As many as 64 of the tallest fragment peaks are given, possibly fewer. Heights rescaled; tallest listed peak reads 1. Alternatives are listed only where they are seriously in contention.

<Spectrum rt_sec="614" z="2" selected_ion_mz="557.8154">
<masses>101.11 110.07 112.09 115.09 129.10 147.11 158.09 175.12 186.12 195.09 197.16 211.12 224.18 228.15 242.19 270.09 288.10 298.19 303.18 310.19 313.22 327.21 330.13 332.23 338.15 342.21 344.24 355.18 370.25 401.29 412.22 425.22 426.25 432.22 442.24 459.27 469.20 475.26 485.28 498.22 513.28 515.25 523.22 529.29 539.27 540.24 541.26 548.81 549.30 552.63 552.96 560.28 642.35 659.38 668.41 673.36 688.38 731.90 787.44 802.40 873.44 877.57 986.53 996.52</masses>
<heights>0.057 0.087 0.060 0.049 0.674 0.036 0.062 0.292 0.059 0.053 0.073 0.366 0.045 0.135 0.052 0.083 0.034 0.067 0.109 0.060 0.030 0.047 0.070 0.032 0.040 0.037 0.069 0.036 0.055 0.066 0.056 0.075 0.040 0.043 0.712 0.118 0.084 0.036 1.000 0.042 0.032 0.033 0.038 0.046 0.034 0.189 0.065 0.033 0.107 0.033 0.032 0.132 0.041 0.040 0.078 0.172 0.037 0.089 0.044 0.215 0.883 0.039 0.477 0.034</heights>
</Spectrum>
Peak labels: 175.12 y1, 303.18 y2, 432.22 y3, 560.28 y4, 673.36 y5, 802.40 y6, 873.44 y7, 986.53 y8, 242.19 b2, 313.22 b3, 158.09 y1-NH3, 224.18 b2-H2O, 101.11 a1, 548.81 prec-H2O++, 549.30 prec-NH3++, 112.09 imm(R-NH3)
Peptide: KLAEIQEQR
Confidence in the match: near certain, 99%
Other possibilities: none
PTMs: none
Chemical formula: C47H83N15O16
Mass error: +1.8 ppm
Intensity explained: 34%
Measured neutral mass: 1113.616 Da

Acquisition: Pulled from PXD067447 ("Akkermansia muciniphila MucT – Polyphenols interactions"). Sample species: Akkermansia muciniphila ATCC BAA-835. Conditions of this sample: strain: MucT (ATCC BAA-835); material: cells; medium: basal medium; treatment: vehicle control; time: 12 h. The digesting enzyme was trypsin. Run on Orbitrap Exploris 480, fragmented with HCD.